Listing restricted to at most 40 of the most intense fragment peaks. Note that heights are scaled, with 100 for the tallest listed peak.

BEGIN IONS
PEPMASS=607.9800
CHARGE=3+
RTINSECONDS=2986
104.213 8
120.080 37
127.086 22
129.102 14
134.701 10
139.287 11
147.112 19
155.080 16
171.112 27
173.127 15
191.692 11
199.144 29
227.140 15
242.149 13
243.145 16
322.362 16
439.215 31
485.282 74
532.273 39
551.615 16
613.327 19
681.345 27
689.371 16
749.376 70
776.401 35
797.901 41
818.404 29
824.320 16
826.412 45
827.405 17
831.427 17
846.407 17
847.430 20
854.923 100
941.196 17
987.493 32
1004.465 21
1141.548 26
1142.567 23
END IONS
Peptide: LGGPGSIVHWHLEYEK
Probability correct: 99%
Elemental formula: C85H124N22O23 | Theoretical neutral mass: 1820.9210 Da | Precursor mass error: -1.5 ppm | Intensity explained: 51% | Neutral mass: 1820.918 Da
Annotated peaks: 127.09 = internal GP-CO, 129.10 = y1-H2O, 147.11 = y1, 155.08 = internal GP, 171.11 = b2, 439.22 = y3, 532.27 = y13+++, 681.35 = y5, 749.38 = y12++, 797.90 = y13++, 818.40 = y6, 826.41 = y14++, 846.41 = y15-NH3++, 854.92 = y15++, 1141.55 = y8

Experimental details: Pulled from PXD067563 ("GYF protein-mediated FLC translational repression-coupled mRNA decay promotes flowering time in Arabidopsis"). Sample organism: Arabidopsis thaliana. Experimental condition: material: seedlings; time: 1 week old; genotype: wild type; treatment: GFP-Trap pull-down; extract: GFP-Trap immunoprecipitate, on-bead digest. Proteolysis: trypsin. Data were collected with HCD fragmentation on Orbitrap Eclipse.